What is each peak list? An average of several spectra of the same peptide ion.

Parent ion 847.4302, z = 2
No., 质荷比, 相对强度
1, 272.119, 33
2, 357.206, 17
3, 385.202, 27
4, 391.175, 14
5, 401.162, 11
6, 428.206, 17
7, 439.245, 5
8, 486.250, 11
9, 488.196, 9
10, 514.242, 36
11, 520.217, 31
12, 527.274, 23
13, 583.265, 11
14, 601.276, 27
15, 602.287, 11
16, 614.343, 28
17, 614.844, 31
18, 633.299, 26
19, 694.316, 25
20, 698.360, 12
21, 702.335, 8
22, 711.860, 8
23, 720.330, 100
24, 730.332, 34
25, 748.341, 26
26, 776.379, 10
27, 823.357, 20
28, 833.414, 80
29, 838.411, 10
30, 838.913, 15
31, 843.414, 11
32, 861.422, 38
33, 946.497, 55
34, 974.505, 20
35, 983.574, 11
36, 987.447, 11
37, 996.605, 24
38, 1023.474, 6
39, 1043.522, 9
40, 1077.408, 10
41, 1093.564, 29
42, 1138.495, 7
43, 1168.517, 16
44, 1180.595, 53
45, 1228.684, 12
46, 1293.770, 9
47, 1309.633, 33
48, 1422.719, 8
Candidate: AAEIESFLLSIEDEK
Assignment confidence: 99%
Mods: none
Molecular formula: C75H120N16O28
Theoretical neutral mass: 1692.8458 Da
Cleavages seen: 11 of 14
Order not fixed by the main ion series: D13-K15
Annotation:
mz,ion
272.119,b(3)+
357.206,a(4)+
385.202,b(4)+
391.175,y(3)+
486.250,a(5)+
514.242,b(5)+
520.217,y(4)+
583.265,b(6)-H2O+
601.276,b(6)+
602.287,b(6)+ iso1
633.299,y(5)+
711.860,y(12)++
720.330,y(6)+
730.332,b(7)-H2O+
748.341,b(7)+
776.379,y(13)++
833.414,y(7)+
838.411,precursor-H2O++
838.913,precursor-NH3++
843.414,b(8)-H2O+
861.422,b(8)+
946.497,y(8)+
974.505,b(9)+
1043.522,b(10)-H2O+
1093.564,y(9)+
1180.595,y(10)+
1309.633,y(11)+
1422.719,y(12)+

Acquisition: Origin (species): Zea mays. Precursor fragmentation: CID.